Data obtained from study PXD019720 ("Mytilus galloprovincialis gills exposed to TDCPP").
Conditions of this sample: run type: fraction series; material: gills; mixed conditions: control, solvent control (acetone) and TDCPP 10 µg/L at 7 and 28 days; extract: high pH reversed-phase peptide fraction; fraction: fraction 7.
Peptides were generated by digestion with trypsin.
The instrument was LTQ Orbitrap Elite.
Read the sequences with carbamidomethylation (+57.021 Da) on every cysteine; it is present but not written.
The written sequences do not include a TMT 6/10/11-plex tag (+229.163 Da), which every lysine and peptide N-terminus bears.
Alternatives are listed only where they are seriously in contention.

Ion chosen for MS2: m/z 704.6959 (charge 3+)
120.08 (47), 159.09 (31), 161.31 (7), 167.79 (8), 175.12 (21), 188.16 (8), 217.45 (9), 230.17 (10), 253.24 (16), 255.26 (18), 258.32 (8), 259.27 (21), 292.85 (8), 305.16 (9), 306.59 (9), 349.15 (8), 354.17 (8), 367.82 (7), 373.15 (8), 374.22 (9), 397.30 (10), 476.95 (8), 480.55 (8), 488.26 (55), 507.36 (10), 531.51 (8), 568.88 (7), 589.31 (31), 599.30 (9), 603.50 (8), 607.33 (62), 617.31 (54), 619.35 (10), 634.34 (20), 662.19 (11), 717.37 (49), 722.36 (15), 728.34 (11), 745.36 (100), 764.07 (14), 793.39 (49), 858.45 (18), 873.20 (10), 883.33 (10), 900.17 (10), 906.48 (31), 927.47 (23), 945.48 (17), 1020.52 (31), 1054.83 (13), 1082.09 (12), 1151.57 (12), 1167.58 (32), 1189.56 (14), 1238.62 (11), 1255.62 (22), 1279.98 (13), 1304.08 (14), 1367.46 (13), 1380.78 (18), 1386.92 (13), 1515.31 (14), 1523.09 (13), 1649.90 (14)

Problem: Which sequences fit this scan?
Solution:
1) SGNEQLSFNLADWVFR: 0.99

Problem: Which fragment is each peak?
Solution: {"120.08": "imm(F)", "159.09": "imm(W)", "175.12": "y1", "230.17": "whole tag", "305.16": "y2-NH3", "349.15": "int(SFN)", "374.22": "b2", "488.26": "b3", "589.31": "a4", "599.30": "b4-H2O", "607.33": "y4", "617.31": "b4", "717.37": "a5", "722.36": "y5", "728.34": "b5-NH3", "745.36": "b5", "793.39": "y6", "858.45": "b6", "906.48": "y7", "927.47": "b7-H2O", "945.48": "b7", "1020.52": "y8", "1167.58": "y9", "1189.56": "b9-NH3"}

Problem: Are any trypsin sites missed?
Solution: Missed cleavages: none.

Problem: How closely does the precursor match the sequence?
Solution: theoretical_mz=704.6952; error=+0.9 ppm.

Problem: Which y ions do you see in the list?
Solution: y1, y4, y5, y6, y7, y8 and y9.

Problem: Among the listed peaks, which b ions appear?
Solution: b2, b3, b4, b5, b6 and b7.